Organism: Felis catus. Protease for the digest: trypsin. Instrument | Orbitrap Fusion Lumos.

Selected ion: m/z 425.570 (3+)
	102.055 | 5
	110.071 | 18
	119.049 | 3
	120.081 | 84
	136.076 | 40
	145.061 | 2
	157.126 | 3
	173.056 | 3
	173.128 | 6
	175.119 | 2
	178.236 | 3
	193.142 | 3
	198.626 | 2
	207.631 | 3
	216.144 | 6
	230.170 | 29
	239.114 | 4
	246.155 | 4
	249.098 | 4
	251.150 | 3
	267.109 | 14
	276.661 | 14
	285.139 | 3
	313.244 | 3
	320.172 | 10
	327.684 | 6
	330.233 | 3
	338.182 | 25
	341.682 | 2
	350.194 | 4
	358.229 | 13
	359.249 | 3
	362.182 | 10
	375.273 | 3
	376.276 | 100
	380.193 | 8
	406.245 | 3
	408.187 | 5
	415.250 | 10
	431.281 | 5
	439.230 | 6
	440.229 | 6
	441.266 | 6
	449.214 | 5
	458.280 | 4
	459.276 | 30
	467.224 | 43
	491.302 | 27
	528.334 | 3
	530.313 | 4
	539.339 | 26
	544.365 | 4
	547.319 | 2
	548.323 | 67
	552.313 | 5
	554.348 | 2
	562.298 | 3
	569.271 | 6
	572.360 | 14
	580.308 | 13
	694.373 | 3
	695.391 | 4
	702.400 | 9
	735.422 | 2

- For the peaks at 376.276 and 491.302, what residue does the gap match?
  A residue mass of 115.027, that of aspartate (D), matches the observed gap of 115.026.

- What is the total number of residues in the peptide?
  9 amino acid residues.

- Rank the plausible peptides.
  SLHELFGDK(tmt)
Confidence: very strong

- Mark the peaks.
  376.276: y_1
120.081: F immonium
548.323: y_3
467.224: b_4
230.170: intact tag
491.302: y_2
338.182: b_3
110.071: H immonium
267.109: int HE
580.308: b_5
320.172: b_3-H2O
362.182: int LHE-H2O
380.193: int LHE
173.128: a_2
439.230: a_4
552.313: a_5
449.214: b_4-H2O
102.055: E immonium
530.313: y_3-H2O
239.114: int HE-CO
695.391: y_4
249.098: int HE-H2O
246.155: y_2++
251.150: int LH
173.056: int GD
359.249: y_1-NH3
562.298: b_5-H2O
145.061: int GD-CO

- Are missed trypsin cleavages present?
  No site was missed.

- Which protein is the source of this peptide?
  Albumin (ALB, A0ABI7XGQ1), residues 89 to 97.